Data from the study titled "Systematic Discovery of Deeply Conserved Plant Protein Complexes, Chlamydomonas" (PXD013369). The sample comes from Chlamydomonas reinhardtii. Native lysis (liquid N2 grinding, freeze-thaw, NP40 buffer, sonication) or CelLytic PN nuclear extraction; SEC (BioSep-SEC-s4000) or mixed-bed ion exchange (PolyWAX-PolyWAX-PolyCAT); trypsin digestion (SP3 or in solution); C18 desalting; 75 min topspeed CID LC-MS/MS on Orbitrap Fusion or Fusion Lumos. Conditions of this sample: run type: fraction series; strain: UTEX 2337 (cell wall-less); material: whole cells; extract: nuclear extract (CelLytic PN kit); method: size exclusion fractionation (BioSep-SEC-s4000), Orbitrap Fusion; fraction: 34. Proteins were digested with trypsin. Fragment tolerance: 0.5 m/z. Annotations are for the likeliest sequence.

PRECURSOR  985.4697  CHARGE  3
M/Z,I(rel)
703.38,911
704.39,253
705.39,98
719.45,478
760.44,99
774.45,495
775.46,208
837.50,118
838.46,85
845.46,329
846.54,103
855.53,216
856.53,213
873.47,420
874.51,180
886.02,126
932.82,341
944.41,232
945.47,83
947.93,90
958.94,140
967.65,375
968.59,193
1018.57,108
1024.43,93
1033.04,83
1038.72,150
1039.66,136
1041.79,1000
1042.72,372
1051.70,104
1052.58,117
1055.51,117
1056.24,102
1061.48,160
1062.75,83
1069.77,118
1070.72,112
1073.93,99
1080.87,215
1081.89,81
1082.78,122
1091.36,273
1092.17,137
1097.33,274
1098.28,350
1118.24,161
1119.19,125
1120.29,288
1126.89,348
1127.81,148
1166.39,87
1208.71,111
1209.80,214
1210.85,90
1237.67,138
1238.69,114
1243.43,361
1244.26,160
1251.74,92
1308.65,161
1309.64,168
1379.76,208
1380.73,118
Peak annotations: 1041.79 (y21++); 703.38 (y7); 774.45 (y8); 873.47 (b9); 1098.28 (y22++); 1126.89 (b23++); 845.46 (y9); 1091.36 (b22++); 704.39 (y7 M+1); 944.41 (y10); 855.53 (b9-H2O); 775.46 (y8 M+1); 874.51 (b9 M+1); 1055.51 (b21++); 846.54 (y9 M+1); 760.44 (b8); 945.47 (y10 M+1)
Candidates:
1. INSATTTALPGNTVC(+57.02)FGFSAVAAPAGNC(+57.02)GK (possible)